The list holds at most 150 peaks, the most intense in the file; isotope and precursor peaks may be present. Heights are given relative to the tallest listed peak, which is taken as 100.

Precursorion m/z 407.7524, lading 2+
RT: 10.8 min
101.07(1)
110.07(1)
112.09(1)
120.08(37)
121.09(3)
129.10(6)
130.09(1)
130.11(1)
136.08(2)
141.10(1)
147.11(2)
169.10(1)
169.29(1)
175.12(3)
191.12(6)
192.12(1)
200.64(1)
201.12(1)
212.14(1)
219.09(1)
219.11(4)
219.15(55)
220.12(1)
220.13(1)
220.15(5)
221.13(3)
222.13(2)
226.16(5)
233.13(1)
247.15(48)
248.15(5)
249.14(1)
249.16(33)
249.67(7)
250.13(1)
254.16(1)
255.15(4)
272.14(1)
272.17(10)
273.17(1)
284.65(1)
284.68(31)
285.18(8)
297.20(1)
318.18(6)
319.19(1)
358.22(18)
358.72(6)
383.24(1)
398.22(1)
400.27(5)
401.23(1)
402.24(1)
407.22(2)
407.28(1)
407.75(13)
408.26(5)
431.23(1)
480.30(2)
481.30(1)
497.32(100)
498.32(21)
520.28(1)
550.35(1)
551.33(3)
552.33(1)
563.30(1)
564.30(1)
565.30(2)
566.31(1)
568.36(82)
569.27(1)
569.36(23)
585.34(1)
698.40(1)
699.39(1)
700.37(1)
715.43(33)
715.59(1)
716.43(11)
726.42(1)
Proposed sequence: VFAPKPR - almost certain, 99%
Formula: C39H63N11O8 | Backbone bonds with an ion: 5 of 6 | Protein match: Large ribosomal subunit protein uL4 (rplD, A0A8S0WEH9) | Location: 89-95 | Taxon: Acididesulfobacillus acetoxydans | Neutral mass: 813.490 Da
Annotation: R-NH3 immonium = 112.09, F immonium = 120.08, F immonium iso1 = 121.09, int AP-CO = 141.10, int AP = 169.10, y1 = 175.12, int FA-CO = 191.12, int FA-CO iso1 = 192.12, int FA = 219.11, a2 = 219.15, int FA iso1 = 220.12, a2 iso1 = 220.15, int PK = 226.16, b2 = 247.15, b2 iso1 = 248.15, y4^2 = 249.16, y4^2 iso1 = 249.67, y2-NH3 = 255.15, y2 = 272.17, y2 iso1 = 273.17, y5^2 = 284.68, y5^2 iso1 = 285.18, int APK = 297.20, b3 = 318.18, b3 iso1 = 319.19, y6^2 = 358.22, y6^2 iso1 = 358.72, y3-NH3 = 383.24, precursor^2 = 407.75, precursor^2 iso1 = 408.26, y4-NH3 = 480.30, y4-NH3 iso1 = 481.30, y4 = 497.32, y4 iso1 = 498.32, y5-NH3 = 551.33, y5-NH3 iso1 = 552.33, y5 = 568.36, y5 iso1 = 569.36, y6-NH3 = 698.40, y6 = 715.43, y6 iso1 = 716.43

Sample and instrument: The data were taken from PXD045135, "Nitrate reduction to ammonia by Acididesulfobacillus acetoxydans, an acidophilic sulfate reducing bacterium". Species sampled: Acididesulfobacillus acetoxydans. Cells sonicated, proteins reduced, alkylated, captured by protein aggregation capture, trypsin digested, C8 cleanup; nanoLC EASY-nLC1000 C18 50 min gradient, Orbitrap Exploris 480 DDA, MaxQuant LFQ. The protein sample was treated with trypsin for digestion. The peptide ions were fragmented by HCD; the mass spectrometer was Orbitrap Exploris 480.